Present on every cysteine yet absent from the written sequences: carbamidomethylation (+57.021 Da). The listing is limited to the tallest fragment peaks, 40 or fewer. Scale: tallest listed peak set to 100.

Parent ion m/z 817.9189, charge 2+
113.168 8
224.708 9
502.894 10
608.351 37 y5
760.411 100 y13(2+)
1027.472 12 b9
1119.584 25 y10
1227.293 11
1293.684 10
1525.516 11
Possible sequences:
1. DMRIPEIGDKFASR (low)

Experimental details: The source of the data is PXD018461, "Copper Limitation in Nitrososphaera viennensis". The sample was sourced from Nitrososphaera viennensis EN76. Conditions of this sample: strain: EN76; material: cells; treatment: copper limitation (TETA chelator); time: 13 days; extract: TRIzol protein extract. enzyme=trypsin. Acquisition was done on Q Exactive Plus. Note that fragments of known charge are reported as if singly charged.